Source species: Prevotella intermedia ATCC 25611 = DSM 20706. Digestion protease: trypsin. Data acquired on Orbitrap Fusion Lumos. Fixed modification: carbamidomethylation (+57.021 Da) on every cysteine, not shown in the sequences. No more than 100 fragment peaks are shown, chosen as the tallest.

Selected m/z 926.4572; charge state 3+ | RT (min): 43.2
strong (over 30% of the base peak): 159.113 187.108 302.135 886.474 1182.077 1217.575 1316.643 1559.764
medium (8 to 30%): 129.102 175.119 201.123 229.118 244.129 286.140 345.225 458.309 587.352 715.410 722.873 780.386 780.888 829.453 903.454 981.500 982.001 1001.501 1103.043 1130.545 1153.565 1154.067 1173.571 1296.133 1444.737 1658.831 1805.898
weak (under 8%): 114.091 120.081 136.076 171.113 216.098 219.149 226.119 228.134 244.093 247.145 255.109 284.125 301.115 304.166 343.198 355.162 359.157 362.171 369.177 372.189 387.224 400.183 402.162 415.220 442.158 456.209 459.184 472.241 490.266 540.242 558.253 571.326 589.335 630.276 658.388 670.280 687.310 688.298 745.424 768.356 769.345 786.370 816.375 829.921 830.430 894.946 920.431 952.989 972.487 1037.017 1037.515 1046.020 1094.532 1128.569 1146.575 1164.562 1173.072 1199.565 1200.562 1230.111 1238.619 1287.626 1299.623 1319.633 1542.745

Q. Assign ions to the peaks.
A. y1+ at 175.119; y3+ at 345.225; y4+ at 458.309; y5+ at 587.352; y6+ at 658.388; y7+ at 715.410; y8+ at 829.453; y9+ at 886.474; y10+ at 1001.501; y11+ at 1130.545; y12+ at 1217.575; y13+ at 1316.643; y14+ at 1444.737; y14++ at 722.873; y15+ at 1559.764; y15++ at 780.386; y16+ at 1658.831; y16++ at 829.921; y17+ at 1805.898; y17++ at 903.454; y18++ at 952.989; y19++ at 981.500; y20++ at 1046.020; y21++ at 1103.043; y22++ at 1153.565; y23++ at 1182.077; y24++ at 1238.619; y25++ at 1296.133; b2+ at 187.108; b3+ at 302.135; b4+ at 415.220; b5+ at 472.241; b8+ at 816.375; y12-H2O+ at 1199.565; y13-NH3+ at 1299.623; y15-NH3+ at 1542.745; y17-NH3++ at 894.946; y19-H2O++ at 972.487; y20-H2O++ at 1037.017; y20-NH3++ at 1037.515; y21-NH3++ at 1094.532; y23-H2O++ at 1173.072; y23-NH3++ at 1173.571; y24-NH3++ at 1230.111; y25-NH3++ at 1287.626; b3-H2O+ at 284.125; a2+ at 159.113; a4+ at 387.224; int(LG) at 171.113; int(DL-CO) at 201.123; int(TN) at 216.098; int(VF-CO) at 219.149; int(DL) at 229.118; int(NE) at 244.093; int(DK) at 244.129; int(VF) at 247.145; int(DLG) at 286.140; int(NEG) at 301.115; int(GVF) at 304.166; int(VDK) at 343.198; int(FVD) at 362.171; int(NEGV) at 400.183; int(GTNE) at 402.162; int(FVDK) at 490.266; F immonium at 120.081; y15++ isotope at 780.888; y16++ isotope at 830.430; y19++ isotope at 982.001; y22++ isotope at 1154.067; y12-H2O+ isotope at 1200.562

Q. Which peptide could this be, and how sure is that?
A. SVDLGTNEGVFVDKVSEDGNGAEIGLR
Assignment confidence: 99%

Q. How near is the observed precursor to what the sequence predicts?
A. The computed m/z is 926.4578; the error is therefore -0.6 ppm.

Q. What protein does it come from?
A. Deoxyribonuclease HsdR (CTM58_00670, A0A2M8TS53), residues 300 to 326 (shared; other genes: 8).

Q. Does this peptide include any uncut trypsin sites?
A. The chain stayed uncut after K14, which makes 1.

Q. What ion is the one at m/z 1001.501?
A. m/z 1001.501 represents y10+, namely the last 10 residues (DGNGAEIGLR), charge 1+.